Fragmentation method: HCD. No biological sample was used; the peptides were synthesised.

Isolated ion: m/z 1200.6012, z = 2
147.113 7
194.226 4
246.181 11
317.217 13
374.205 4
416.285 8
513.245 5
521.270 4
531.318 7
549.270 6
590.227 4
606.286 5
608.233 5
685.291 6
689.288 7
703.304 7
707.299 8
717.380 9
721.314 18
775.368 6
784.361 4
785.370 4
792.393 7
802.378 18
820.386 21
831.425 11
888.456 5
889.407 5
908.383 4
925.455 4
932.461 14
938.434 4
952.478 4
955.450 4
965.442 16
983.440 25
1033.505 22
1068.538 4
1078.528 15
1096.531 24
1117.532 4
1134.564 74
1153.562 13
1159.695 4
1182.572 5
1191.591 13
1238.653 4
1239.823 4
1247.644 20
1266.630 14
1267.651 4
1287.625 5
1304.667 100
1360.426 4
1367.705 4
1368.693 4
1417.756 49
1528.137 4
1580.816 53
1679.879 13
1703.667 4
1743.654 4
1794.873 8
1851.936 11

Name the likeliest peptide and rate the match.
IGSGSFGDVYLGITTTNGEDVAVK 99%

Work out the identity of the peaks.
- 147.11: y(1)
- 246.18: y(2)
- 317.22: y(3)
- 416.29: y(4)
- 521.27: a(6)
- 531.32: y(5)
- 549.27: b(6)
- 606.29: b(7)
- 703.30: b(8)-H2O
- 717.38: y(7)
- 721.31: b(8)
- 792.39: a(9)
- 802.38: b(9)-H2O
- 820.39: b(9)
- 831.43: y(8)
- 932.46: y(9)
- 955.45: a(10)
- 965.44: b(10)-H2O
- 983.44: b(10)
- 1033.51: y(10)
- 1068.54: a(11)
- 1078.53: b(11)-H2O
- 1096.53: b(11)
- 1117.53: y(11)-NH3
- 1134.56: y(11)
- 1153.56: b(12)
- 1191.59: prec-H2O²⁺
- 1247.64: y(12)
- 1266.63: b(13)
- 1287.63: y(13)-NH3
- 1304.67: y(13)
- 1367.71: b(14)
- 1417.76: y(14)
- 1580.82: y(15)
- 1679.88: y(16)
- 1851.94: y(18)

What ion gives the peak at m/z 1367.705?
At m/z 1367.705: b(14), corresponding to the first 14 residues (IGSGSFGDVYLGIT), charge 1+.